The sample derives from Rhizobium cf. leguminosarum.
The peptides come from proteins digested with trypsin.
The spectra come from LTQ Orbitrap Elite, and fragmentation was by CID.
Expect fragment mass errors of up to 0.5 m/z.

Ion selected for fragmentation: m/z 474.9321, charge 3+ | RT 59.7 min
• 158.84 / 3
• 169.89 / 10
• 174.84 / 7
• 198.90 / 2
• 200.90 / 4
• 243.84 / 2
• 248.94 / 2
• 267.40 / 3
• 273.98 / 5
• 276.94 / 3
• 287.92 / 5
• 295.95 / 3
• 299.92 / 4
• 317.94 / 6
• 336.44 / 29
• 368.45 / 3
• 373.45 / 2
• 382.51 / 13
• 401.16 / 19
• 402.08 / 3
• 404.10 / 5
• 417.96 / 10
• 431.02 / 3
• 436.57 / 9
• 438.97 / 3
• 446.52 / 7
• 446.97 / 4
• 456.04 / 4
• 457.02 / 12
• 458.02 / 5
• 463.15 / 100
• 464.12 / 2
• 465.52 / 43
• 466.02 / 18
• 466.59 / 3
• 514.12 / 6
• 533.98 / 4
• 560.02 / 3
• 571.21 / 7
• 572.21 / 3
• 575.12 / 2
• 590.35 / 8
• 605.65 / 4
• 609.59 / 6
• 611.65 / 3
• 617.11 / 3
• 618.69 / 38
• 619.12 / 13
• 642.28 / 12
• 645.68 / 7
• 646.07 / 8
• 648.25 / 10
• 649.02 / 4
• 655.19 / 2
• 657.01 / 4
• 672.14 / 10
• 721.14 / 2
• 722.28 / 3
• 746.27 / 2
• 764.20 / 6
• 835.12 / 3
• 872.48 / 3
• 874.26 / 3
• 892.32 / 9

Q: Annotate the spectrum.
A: [(401.16, "y(3)"), (514.12, "y(4)"), (571.21, "y(5)"), (642.28, "y(6)"), (872.48, "y(8)"), (436.57, "y(8) 2+"), (590.35, "y(11) 2+"), (618.69, "y(12) 2+"), (382.51, "b(7)-H2O 2+ or b(7)-NH3 2+"), (402.08, "y(3) isotope"), (572.21, "y(5) isotope")]

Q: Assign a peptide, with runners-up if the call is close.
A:
- WGGLHTEAGLIIR (high)

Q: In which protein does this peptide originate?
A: Branched-chain amino acid transport system substrate-binding protein (GGE66_005705, A0A7W9ZXQ4, Rhizobium leguminosarum), residues 221 to 233; the same sequence is also encoded elsewhere (other genes: 12).

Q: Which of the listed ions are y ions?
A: y3, y4, y5, y6, y8, y11 and y12.